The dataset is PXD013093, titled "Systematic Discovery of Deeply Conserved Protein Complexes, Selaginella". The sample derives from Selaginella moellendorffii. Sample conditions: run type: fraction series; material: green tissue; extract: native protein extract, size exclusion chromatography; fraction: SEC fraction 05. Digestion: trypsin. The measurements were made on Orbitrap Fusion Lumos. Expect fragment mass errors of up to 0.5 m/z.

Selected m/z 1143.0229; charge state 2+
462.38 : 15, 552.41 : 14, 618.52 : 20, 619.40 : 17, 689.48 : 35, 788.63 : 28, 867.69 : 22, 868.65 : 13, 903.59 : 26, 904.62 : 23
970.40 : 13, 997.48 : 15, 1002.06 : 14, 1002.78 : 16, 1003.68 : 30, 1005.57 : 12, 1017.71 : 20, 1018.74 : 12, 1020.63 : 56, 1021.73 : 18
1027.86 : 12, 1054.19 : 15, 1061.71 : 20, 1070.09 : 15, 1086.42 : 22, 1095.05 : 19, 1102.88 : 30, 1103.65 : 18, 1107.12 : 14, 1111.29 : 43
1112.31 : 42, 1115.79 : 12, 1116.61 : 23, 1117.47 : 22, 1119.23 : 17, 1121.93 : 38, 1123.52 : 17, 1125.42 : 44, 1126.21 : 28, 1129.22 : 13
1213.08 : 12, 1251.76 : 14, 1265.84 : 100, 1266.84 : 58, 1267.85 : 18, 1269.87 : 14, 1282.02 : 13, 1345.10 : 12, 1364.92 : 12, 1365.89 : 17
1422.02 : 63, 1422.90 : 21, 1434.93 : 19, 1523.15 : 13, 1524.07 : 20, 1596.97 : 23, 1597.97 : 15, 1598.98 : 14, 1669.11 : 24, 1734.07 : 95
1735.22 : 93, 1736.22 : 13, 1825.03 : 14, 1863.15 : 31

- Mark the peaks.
  m/z 462.38: y4
m/z 618.52: y6
m/z 689.48: y7
m/z 788.63: y8
m/z 1017.71: y10
m/z 1265.84: y12
m/z 1364.92: y13
m/z 1422.02: y14
m/z 1523.15: y15
m/z 1734.07: y17
m/z 867.69: y17^2+
m/z 1863.15: y18
m/z 552.41: b4
m/z 1020.63: b9
m/z 1121.93: b10
m/z 1596.97: b14
m/z 1002.78: b9-H2O
m/z 1003.68: b9-NH3
m/z 1251.76: b11-NH3
m/z 1365.89: b12-NH3
m/z 903.59: y9 or b8-H2O
m/z 1018.74: y10 isotope
m/z 1021.73: b9 isotope
m/z 1266.84: y12 isotope
m/z 1422.90: y14 isotope
m/z 1597.97: b14 isotope
m/z 1735.22: y17 isotope

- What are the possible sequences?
  FQM[Oxidation]EPNTGVTFNDVAGVDEAK (confidence 99%)

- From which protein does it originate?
  AAA+ ATPase domain-containing protein (SELMODRAFT_156952, D8SNM1), residues 122 to 142 (not unique: other genes encoding it, 1).

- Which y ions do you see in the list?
  y4, y6, y7, y8, y10, y12, y13, y14, y15, y17 and y18.